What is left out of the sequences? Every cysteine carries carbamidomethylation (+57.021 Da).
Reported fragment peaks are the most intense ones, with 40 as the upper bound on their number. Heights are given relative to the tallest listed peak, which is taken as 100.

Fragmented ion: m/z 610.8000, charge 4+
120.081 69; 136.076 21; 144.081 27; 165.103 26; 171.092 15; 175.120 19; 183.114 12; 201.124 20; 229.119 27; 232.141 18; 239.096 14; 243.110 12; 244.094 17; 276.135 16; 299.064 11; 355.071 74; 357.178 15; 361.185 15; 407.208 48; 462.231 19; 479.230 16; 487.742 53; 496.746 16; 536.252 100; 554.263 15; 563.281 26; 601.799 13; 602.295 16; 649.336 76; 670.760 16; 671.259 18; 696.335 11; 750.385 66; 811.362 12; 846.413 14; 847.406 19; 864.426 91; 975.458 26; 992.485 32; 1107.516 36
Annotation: {"imm(F)": 120.081, "y1": 175.120, "int(DL-28)": 201.124, "int(DL)": 229.119, "int(QN)": 243.110, "int(DQ)": 244.094, "int(LDQ)": 357.178, "y3": 407.208, "y8-18^2": 487.742, "y8^2": 496.746, "y4": 536.252, "y9^2": 554.263, "b11-18^2": 601.799, "b11-17^2": 602.295, "y5": 649.336, "y6": 750.385, "y7-18": 846.413, "y7-17": 847.406, "y7": 864.426, "y8-17": 975.458, "y8": 992.485, "y9": 1107.516}
Peptide candidates:
  QKFFGLPQ[Deamidated]TGDLDQNTIETMR (tentative)
  QKFFGLPQTGDLDQNTIETMR at M+1 (doubtful)
  Q[Deamidated]KFFGLPQTGDLDQNTIETMR (doubtful)
Organism: Homo sapiens | Measured neutral mass: 2439.171 Da

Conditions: The sample material stems from Homo sapiens. The peptide ions were fragmented by HCD.